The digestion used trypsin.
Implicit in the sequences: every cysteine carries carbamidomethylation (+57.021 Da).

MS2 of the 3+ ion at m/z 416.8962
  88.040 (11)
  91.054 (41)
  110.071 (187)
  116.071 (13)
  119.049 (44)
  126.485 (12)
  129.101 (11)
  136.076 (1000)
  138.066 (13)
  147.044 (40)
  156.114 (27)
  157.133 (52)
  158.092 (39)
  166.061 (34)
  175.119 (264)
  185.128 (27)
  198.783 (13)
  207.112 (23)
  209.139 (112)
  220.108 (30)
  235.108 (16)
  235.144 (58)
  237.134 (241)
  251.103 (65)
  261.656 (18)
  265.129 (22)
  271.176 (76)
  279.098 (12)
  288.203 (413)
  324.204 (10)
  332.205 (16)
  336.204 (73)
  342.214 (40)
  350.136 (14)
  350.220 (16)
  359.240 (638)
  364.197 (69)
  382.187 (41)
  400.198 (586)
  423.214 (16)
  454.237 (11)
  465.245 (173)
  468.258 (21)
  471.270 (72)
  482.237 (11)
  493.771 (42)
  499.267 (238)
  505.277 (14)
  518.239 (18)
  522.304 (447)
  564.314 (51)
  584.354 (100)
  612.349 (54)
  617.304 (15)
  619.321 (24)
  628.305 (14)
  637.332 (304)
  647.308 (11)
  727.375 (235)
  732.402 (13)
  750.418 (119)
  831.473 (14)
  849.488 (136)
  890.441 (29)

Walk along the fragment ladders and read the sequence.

The uncharged mass of the precursor at m/z 416.8962 (3+) is 1247.667 Da.

y series, read from the C-terminus, beginning at water plus a proton (19.018):
y1 175.119: +156.101 = R
y2 288.203: +113.084 = L/I
y3 359.240: +71.037 = A
y4 522.304: +163.064 = Y
y5 637.332: +115.028 = D
y6 750.418: +113.086 = L/I
y7 849.488: +99.070 = V
From the last y ion up to MH+: 399.19 = a stretch that the mass alone does not identify

Start at 1.007 (a proton) and follow the b series from the N-terminus:
b? 400.198: +399.191 = a stretch that the mass alone does not identify
b? 499.267: +99.069 = V
b? 612.349: +113.082 = L/I
b? 727.375: +115.026 = D
b? 890.441: +163.066 = Y
From: last b ion; to: whole peptide (MH+ - H2O); difference: 340.22 = a stretch that the mass alone does not identify

The steps fix <gap 399.191>VLDYALR, where a mass stands for residues that they leave open. L is written for L/I.

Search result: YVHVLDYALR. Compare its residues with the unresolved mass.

YVH accounts for the 399.191 gap (calc. 399.191).
Whole peptide: calculated 1247.666 Da, measured 1247.667.

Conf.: 99%
Peaks accounted for: 136.08 imm Y; 359.24 y3; 400.20 b3; 522.30 y4; 288.20 y2; 637.33 y5; 175.12 y1; 237.13 int. VH; 499.27 b4; 727.38 b6; 110.07 imm H; 465.25 int. HVLD; 849.49 y7; 750.42 y6; 209.14 int. VH-CO; 584.35 a5; 271.18 y2-NH3; 336.20 int. VHV; 471.27 a4; 364.20 b6++; 251.10 int. DY-CO; 235.14 a2; 612.35 b5; 157.13 int. AL-CO; 493.77 y8++; 382.19 b3-H2O; 342.21 y3-NH3; 158.09 y1-NH3; 890.44 b7; 185.13 int. AL; 619.32 y5-H2O; 207.11 int. YA-CO; 261.66 y4++; 235.11 int. YA; 350.22 int. HVL; 505.28 y4-NH3; 831.47 y7-H2O; 350.14 int. DYA; 732.40 y6-H2O; 279.10 int. DY; 88.04 imm D